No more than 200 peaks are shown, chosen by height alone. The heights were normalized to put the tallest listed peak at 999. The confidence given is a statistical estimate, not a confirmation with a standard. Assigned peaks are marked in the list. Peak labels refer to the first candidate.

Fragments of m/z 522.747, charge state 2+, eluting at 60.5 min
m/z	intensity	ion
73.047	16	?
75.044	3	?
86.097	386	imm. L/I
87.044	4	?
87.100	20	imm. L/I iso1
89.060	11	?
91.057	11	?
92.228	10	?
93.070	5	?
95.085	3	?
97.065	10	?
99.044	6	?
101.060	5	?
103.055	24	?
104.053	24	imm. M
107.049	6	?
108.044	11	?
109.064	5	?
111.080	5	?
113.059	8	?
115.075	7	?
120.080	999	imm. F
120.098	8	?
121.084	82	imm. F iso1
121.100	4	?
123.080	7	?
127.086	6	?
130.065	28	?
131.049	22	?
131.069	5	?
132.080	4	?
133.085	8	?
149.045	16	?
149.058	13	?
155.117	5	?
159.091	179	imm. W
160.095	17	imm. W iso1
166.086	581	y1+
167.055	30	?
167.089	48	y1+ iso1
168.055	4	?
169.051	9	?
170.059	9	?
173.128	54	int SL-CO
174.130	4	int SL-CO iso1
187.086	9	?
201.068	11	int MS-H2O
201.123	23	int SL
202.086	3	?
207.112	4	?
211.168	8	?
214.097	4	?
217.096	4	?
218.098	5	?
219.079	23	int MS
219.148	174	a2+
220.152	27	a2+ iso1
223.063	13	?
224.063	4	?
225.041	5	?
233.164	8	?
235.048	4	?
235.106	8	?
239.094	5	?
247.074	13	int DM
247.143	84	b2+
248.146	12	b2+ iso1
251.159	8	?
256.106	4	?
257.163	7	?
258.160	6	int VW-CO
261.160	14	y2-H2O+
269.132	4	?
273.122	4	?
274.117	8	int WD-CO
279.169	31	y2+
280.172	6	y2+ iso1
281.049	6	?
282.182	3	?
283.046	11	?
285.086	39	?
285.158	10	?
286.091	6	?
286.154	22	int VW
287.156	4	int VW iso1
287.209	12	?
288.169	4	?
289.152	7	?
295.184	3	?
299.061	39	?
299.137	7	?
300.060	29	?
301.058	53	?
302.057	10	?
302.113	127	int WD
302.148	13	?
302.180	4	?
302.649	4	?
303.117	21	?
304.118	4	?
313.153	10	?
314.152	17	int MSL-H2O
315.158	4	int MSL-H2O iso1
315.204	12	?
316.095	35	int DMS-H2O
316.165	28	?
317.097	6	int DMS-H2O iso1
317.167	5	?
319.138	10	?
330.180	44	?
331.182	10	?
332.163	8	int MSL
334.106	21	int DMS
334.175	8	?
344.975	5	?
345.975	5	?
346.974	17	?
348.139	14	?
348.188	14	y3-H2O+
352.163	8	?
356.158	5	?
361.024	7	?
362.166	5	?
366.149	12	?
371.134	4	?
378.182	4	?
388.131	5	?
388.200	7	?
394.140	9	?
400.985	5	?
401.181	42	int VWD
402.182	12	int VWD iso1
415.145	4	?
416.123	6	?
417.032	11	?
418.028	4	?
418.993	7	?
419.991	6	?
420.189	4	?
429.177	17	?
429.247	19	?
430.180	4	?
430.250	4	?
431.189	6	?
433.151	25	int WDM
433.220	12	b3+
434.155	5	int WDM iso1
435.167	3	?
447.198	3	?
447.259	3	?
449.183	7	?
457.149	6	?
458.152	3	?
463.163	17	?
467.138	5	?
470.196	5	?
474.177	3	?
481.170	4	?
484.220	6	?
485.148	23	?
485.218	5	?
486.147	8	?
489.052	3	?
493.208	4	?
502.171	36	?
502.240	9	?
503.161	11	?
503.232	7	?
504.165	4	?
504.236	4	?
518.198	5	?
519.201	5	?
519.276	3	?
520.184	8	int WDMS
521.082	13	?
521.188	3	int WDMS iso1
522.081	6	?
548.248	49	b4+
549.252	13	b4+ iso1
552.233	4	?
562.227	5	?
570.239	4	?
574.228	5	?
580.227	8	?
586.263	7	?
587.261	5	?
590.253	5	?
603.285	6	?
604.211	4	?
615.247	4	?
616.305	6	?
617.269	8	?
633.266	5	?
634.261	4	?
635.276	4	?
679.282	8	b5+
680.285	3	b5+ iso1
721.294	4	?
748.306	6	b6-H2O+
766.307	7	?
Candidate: FVWDMSLF
Assignment confidence: 95%
Mods: none | Molecular formula: C52H69N9O12S | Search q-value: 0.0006 | From protein: Larval serum protein 1 beta chain (Lsp1beta, P11996) | Position in protein: 552-559 | Species: Drosophila melanogaster | Neutral mass: 1043.479 Da

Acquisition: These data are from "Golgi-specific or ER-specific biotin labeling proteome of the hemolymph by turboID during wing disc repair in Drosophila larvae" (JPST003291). The sample originates from Drosophila melanogaster. The study asks which fat body-derived humoral proteins, secreted through the Golgi, support wing imaginal disc repair in Drosophila larvae. Golgi-targeted (Mgat2-V5-TurboID), ER-targeted (BirA*G3-ER) or cytosolic (V5-TurboID) biotin ligases were expressed in the fat body. Biotinylated hemolymph proteins were profiled at 0 h and 6 h after genetic wing disc ablation, or without ablation, in three biological replicates. The sample: material: larval hemolymph; genotype: fat body Mgat2-V5-TurboID (Golgi-targeted); treatment: wing disc ablation. Protein digestion was performed with trypsin. The instrument was Q Exactive, and the fragmentation method was HCD.